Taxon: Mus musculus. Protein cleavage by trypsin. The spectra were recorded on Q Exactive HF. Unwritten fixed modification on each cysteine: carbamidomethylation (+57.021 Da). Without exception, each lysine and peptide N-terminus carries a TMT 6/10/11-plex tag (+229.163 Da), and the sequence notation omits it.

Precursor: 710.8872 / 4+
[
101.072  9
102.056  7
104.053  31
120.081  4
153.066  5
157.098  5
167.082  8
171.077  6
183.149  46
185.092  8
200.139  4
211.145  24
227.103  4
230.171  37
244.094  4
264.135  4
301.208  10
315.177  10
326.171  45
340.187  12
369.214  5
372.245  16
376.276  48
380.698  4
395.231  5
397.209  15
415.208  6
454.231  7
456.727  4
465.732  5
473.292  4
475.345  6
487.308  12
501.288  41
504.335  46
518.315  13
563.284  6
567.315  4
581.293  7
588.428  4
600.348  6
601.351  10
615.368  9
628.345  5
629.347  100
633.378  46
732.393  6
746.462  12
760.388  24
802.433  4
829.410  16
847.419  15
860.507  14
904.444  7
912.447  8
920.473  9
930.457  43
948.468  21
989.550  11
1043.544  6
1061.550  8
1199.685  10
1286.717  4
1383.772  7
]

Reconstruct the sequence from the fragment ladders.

Precursor (4+) at m/z 710.8872: neutral mass 2839.520 Da.

y-ion series, C-terminus onward, starting at 19.018 (water plus a proton):
y1 376.276: +357.258 = K(+229.16)
y2 504.335: +128.059 = Q
y3 633.378: +129.043 = E
y4 746.462: +113.084 = L/I
y5 860.507: +114.045 = N
y6 989.550: +129.043 = E
y8 1199.685: +210.135 = possibly L/I + P (order not shown)
y9 1286.717: +87.032 = S
y10 1383.772: +97.055 = P
Mass difference, last y ion to MH+: 1456.75 = a gap that this step does not resolve

The b ladder begins at 1.007 (a proton) and is read from the N-terminus:
b1 301.208: +300.201 = A with the terminal +229.16
b2 372.245: +71.037 = A
b3 501.288: +129.043 = E
b4 629.347: +128.059 = Q
b5 760.388: +131.041 = M
b6 847.419: +87.031 = S
b7 948.468: +101.049 = T
b8 1061.550: +113.082 = L/I

Between the cleavages of b 1061.550 and y 1383.772, by the precursor mass: 396.21 = a gap that this step does not resolve

Together the steps give AAEQMSTL[396.21 Da]PS[210.135 Da]ENLEQK, with each open stretch written as its mass. Read L as L or I.

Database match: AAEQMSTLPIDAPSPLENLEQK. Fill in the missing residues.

396.21: PIDA, 396.201 by calculation
210.135: PL, 210.137 by calculation
Its calculated mass is 2839.504 Da, and the precursor gives 2839.520.

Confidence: 99%
Peak identities: imm. Q (101.072), imm. E (102.056), imm. M (104.053), int PS-CO (157.098), int PS-H2O (167.082), int LP-CO (183.149), int PS (185.092), int LP (211.145), tag ion (230.171), int EN (244.094), b1 (301.208), int PID (326.171), int PLE (340.187), b2 (372.245), y1 (376.276), int PSPL (395.231), int PIDA (397.209), int PLEN (454.231), a3 (473.292), y2-NH3 (487.308), b3 (501.288), y2 (504.335), int PLENL (567.315), int PIDAPS (581.293), y8^2 (600.348), a4 (601.351), y3-H2O (615.368), b4 (629.347), y3 (633.378), a5 (732.393), y4 (746.462), b5 (760.388), b6-H2O (829.410), b6 (847.419), y5 (860.507), a7 (920.473), b7-H2O (930.457), b7 (948.468), y6 (989.550), b8-H2O (1043.544), b8 (1061.550), y8 (1199.685), y9 (1286.717), y10 (1383.772)